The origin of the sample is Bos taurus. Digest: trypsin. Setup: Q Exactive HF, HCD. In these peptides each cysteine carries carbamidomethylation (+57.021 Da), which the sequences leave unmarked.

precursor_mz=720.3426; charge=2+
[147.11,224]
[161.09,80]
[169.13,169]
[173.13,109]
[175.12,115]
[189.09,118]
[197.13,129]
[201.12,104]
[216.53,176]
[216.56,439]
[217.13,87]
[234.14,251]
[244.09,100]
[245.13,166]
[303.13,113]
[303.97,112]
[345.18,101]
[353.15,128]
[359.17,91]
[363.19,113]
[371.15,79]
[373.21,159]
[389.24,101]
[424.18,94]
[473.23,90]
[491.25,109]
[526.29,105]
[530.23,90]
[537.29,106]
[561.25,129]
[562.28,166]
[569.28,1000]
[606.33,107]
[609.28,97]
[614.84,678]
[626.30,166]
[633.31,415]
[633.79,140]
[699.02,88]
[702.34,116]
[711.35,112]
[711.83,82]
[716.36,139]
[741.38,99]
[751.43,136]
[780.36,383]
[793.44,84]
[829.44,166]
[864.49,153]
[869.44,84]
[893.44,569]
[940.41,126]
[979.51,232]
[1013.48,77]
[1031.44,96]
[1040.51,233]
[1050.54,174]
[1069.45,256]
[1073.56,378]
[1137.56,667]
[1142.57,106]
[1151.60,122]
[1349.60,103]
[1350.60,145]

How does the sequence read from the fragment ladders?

The precursor m/z of 720.3426 at charge 2+ translates to a neutral mass of 1438.671 Da.

The y-ion series, read from the C-terminus, with a start of 19.018 (water plus a proton):
y1 147.11: +128.09 = K
y2 234.14: +87.03 = S
y3 363.19: +129.05 = E
y4 491.25: +128.06 = Q
y5 562.28: +71.03 = A
y7 780.36: +218.08 = a gap (could be A + M(+15.99), or M + S, in either order)
y8 893.44: +113.08 = L/I
y9 1040.51: +147.07 = F
y10 1137.56: +97.05 = P
What remains between the final y ion and the whole peptide (MH+)? 302.12 = a gap of unknown composition

b series read N-terminus first; origin at a proton (1.007):
b2 189.09: +188.08 = a gap (could be S + T, in either order)
b3 303.13: +114.04 = N

These singly charged ions give only part of the sequence: <gap 188.08>NPFL<gap 218.08>AQESK. Any L could be I.

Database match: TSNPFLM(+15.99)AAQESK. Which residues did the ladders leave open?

TS weighs 188.080, for the gap of 188.08.
M(+15.99)A weighs 218.073, for the gap of 218.08.
Peptide mass: 1438.676 Da (calculated).

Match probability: 99%
Identified fragments:
569.28 → y10^2
1137.56 → y10
893.44 → y8
780.36 → y7
1073.56 → y10-CH4SO
234.14 → y2
1040.51 → y9
147.11 → y1
626.30 → y11^2
829.44 → y8-CH4SO
245.13 → internal PF
562.28 → y5
716.36 → y7-CH4SO
189.09 → b2
303.13 → b3
363.19 → y3
491.25 → y4
537.29 → y10-CH4SO^2
345.18 → y3-H2O
359.17 → internal NPF
530.23 → b5-NH3
473.23 → y4-H2O
217.13 → internal PF-CO
711.83 → precursor-NH3^2
161.09 → a2